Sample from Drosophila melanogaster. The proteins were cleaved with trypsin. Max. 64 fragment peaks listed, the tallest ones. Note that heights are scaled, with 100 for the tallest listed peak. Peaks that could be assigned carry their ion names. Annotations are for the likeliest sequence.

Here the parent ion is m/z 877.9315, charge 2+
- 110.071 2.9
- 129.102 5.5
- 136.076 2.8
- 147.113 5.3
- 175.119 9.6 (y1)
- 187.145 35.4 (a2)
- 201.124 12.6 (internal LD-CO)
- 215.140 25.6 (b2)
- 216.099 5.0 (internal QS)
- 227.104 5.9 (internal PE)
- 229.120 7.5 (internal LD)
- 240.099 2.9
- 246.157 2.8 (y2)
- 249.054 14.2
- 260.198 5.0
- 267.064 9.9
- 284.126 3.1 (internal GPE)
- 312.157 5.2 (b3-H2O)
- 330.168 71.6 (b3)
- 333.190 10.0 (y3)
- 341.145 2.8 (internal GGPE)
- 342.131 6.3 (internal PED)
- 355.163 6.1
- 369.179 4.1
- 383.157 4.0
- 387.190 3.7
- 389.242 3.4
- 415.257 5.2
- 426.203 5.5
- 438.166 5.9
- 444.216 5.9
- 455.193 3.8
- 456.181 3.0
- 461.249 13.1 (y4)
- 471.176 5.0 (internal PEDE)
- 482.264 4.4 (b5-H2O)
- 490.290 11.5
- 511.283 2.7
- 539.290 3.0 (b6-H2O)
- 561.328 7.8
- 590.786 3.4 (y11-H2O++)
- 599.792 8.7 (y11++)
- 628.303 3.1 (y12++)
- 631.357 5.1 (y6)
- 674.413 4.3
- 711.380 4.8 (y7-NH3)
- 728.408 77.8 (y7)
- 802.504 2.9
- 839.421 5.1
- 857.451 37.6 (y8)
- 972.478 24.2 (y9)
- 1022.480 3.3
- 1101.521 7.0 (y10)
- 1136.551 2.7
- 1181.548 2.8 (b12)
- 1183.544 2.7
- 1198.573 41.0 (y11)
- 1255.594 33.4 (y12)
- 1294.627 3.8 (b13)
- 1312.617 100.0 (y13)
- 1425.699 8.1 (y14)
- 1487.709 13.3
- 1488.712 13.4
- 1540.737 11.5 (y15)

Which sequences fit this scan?
TLDIGGPEDEPGIQSAR
Probability correct: 99%
Next best: n/a

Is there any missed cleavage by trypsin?
No missed cleavages.

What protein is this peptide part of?
palmitoyl-protein hydrolase (CG18815-RA, C0PV64), residues 70 to 86; it is shared, with other genes numbering 1.